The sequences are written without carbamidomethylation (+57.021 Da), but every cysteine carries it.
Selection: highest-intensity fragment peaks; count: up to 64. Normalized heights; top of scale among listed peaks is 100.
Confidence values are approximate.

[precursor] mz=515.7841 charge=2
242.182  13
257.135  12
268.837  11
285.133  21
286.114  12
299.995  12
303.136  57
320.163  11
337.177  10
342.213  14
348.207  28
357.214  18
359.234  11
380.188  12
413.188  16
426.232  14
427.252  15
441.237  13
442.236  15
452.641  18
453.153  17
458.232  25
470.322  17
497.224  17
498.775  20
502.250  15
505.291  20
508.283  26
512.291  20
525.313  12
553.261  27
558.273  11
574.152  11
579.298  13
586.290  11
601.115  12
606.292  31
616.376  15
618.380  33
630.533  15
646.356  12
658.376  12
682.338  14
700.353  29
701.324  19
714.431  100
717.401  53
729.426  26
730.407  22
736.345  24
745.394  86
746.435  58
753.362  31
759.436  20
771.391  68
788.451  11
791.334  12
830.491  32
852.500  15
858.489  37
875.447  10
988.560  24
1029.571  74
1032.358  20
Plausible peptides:
* FHQLSSAIK	95%
Molecular formula: C47H75N13O13; Share of listed intensity explained: 23%; Cleavages seen: 5 of 8; Order taken from the database: F1-H2, I8-K9
Peak identities:
- 242.182: y2-H2O
- 257.135: a2
- 285.133: b2
- 413.188: b3
- 505.291: y5
- 618.380: y6
- 682.338: b6-H2O
- 700.353: b6
- 729.426: y7-NH3
- 746.435: y7
- 753.362: b7-H2O
- 771.391: b7

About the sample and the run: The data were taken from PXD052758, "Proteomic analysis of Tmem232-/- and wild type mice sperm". Sample: Mus musculus. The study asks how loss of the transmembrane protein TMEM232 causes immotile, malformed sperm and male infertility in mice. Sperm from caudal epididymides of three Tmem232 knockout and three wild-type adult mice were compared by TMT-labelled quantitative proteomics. Sample conditions: material: sperm from caudal epididymis; time: 8 weeks old; multiplexed genotypes: Tmem232 knockout and wild type. Enzyme used for proteolysis: trypsin. Instrument of acquisition: timsTOF Pro. The software merged each recognised isotope cluster into one peak at charge 1.